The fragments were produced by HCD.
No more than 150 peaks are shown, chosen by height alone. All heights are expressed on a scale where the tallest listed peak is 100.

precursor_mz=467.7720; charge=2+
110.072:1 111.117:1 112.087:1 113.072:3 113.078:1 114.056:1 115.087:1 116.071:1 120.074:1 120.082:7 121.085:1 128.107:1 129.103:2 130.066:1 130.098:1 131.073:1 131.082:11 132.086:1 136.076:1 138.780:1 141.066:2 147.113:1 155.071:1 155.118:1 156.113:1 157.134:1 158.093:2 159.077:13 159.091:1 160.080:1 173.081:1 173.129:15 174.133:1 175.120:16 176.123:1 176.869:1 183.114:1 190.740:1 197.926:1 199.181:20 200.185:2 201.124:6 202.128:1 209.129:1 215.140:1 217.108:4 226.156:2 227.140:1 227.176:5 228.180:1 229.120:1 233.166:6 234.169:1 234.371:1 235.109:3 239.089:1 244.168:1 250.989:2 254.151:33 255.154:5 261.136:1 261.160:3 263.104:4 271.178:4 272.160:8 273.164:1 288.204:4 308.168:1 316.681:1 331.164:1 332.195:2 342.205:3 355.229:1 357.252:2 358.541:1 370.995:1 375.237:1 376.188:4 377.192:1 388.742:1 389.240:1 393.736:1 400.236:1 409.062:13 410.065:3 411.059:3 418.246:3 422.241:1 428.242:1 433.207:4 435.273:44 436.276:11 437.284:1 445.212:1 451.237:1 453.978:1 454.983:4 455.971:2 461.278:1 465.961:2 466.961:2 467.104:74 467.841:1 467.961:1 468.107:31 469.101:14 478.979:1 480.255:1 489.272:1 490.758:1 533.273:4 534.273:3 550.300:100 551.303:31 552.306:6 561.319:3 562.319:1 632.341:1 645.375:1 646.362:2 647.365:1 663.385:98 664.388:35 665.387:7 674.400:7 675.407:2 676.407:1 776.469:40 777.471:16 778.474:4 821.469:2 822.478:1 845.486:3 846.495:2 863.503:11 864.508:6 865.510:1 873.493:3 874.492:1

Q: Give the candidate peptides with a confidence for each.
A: ASLIDFLR, probability 0.99

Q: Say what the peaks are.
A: 550.300 y(4); 663.385 y(5); 435.273 y(3); 776.469 y(6); 664.388 y(5) isotope; 254.151 b(3)-18; 551.303 y(4) isotope; 199.181 internal LI-28; 175.120 y(1); 777.471 y(6) isotope; 173.129 internal SL-28; 159.077 b(2); 131.082 a(2); 863.503 y(7); 436.276 y(3) isotope; 272.160 b(3); 665.387 y(5) 2nd isotope; 120.082 immonium F; 201.124 internal SL; 233.166 internal FL-28; 864.508 y(7) isotope; 552.306 y(4) 2nd isotope; 227.176 internal LI; 255.154 b(3)-18 isotope; 271.178 y(2)-17; 288.204 y(2); 778.474 y(6) 2nd isotope; 263.104 internal DF; 533.273 y(4)-17; 376.188 internal IDF; 261.160 internal FL; 235.109 internal DF-28; 418.246 y(3)-17; 342.205 internal LID; 845.486 y(7)-18; 534.273 y(4)-17 isotope; 158.093 y(1)-17; 332.195 y(5)^2; 646.362 y(5)-17; 846.495 y(7)-18 isotope; 200.185 internal LI-28 isotope; 141.066 b(2)-18; 229.120 internal ID; 176.123 y(1) isotope; 174.133 internal SL-28 isotope; 183.114 internal SL-18; 865.510 y(7) 2nd isotope; 645.375 y(5)-18; 647.365 y(5)-17 isotope; 228.180 internal LI isotope; 273.164 b(3) isotope; 489.272 internal LIDF; 437.284 y(3) 2nd isotope; 377.192 internal IDF isotope; 160.080 b(2) isotope; 388.742 y(6)^2; 202.128 internal SL isotope; 121.085 immonium F isotope; 234.169 internal FL-28 isotope; 244.168 a(3); 132.086 a(2) isotope; 112.087 immonium R-17

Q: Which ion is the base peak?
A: The identity of the m/z 550.300 peak is y(4): the last 4 residues (DFLR), charge 1+.

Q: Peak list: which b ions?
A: b2 and b3.

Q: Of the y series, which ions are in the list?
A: y1, y2, y3, y4, y5, y6 and y7.

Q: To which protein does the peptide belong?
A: Tyrosine-protein phosphatase non-receptor type 9 (PTPN9, P43378), residues 478 to 485.